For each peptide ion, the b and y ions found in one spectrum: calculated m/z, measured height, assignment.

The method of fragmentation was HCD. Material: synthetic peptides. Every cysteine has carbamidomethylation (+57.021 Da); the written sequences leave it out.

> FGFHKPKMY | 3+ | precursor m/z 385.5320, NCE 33
182.081 999 y1+
205.097 293 b2+
245.116 16 b4++
269.638 34 y4++
309.163 14 b5++
313.122 467 y2+
333.686 18 y5++
402.215 922 y6++
421.737 61 b7++
441.217 379 y3+
475.749 114 y7++
489.224 80 b4+
504.260 374 y8++
538.269 993 y4+
617.319 46 b5+
666.364 494 y5+
803.423 115 y6+

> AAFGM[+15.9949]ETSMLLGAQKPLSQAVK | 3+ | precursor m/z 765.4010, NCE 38
143.081 224 b2+
147.113 309 y1+
159.113 46 y3++
246.181 185 y2+
290.150 67 b3+
317.218 146 y3+
347.171 179 b4+
445.277 83 y4+
532.309 203 y5+
563.833 61 y11++
620.375 134 y12++
645.393 76 y6+
676.917 64 y13++
742.437 999 y14++
742.446 999 y7+
836.477 263 y16++
870.541 224 y8+
998.599 101 y9+
1003.026 49 y19++
1069.636 105 y10+
1126.658 564 y11+
1239.742 215 y12+
1352.826 74 y13+

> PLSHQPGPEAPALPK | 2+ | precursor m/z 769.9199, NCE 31
147.113 75 y1+
211.144 28 b2+
244.166 783 y2+
298.176 35 b3+
357.250 68 y3+
435.235 139 b4+
472.235 16 b9++
507.754 91 b10++
525.340 212 y5+
556.280 69 b11++
563.294 545 b5+
591.799 139 b12++
596.377 87 y6+
621.336 42 y12++
648.341 25 b13++
660.346 11 b6+
664.852 57 y13++
717.368 40 b7+
721.394 8 y14++
822.472 47 y8+
879.493 66 y9+
943.463 53 b9+
976.546 999 y10+
1014.500 161 b10+
1104.605 44 y11+
1182.590 89 b12+
1295.674 247 b13+
1328.696 10 y13+

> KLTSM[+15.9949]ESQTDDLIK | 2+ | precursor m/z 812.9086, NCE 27
147.113 999 y1+
242.186 488 b2+
260.197 694 y2+
343.234 279 b3+
373.281 497 y3+
430.266 78 b4+
488.308 600 y4+
511.745 76 b9++
569.258 62 b10++
577.301 97 b5+
598.279 83 y10++
603.335 169 y5+
626.772 806 b11++
641.795 68 y11++
683.314 396 b12++
692.319 247 y12++
704.383 215 y6+
706.344 281 b6+
739.856 132 b13++
748.861 266 y13++
793.376 97 b7+
832.441 146 y7+
919.473 471 y8+
921.435 184 b8+
1022.482 72 b9+
1048.516 305 y9+
1137.509 327 b10+
1195.551 173 y10+
1252.536 730 b11+
1282.583 354 y11+
1365.620 758 b12+
1383.631 671 y12+
1478.704 476 b13+
1496.715 238 y13+

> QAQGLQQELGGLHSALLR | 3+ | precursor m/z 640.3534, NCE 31
175.119 543 y1+
200.103 440 b2+
288.203 154 y2+
328.162 225 b3+
348.711 361 y6++
401.287 163 y3+
433.764 74 y8++
462.275 510 y9++
472.324 270 y4+
518.817 415 y10++
559.356 782 y5+
583.338 326 y11++
647.367 268 y12++
696.415 657 y6+
711.397 280 y13++
767.939 168 y14++
796.449 504 y15++
809.499 154 y7+
860.479 131 y16++
866.521 187 y8+
923.542 999 y9+
1036.626 392 y10+
1053.532 87 b10+
1165.669 270 y11+
1293.727 219 y12+

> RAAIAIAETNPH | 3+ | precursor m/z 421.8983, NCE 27
156.077 93 y1+
206.637 2 b4++
228.146 1 b2+
234.614 4 y4++
242.156 28 b5++
253.130 378 y2+
298.698 18 b6++
299.135 4 y5++
299.183 34 b3+
334.216 12 b7++
334.654 20 y6++
367.172 36 y3+
391.196 11 y7++
398.737 1 b8++
412.267 177 b4+
449.261 2 b9++
468.220 194 y4+
483.304 999 b5+
596.388 319 b6+
597.263 176 y5+
667.425 68 b7+
668.300 292 y6+
781.384 20 y7+
796.468 10 b8+
852.421 3 y8+

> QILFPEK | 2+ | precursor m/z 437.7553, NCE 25
147.113 142 y1+
242.150 63 b2+
260.642 8 y4++
276.155 49 y2+
317.184 51 y5++
355.234 17 b3+
373.208 999 y3+
373.726 4 y6++
502.302 5 b4+
520.277 333 y4+
599.355 1 b5+
633.361 329 y5+
746.445 24 y6+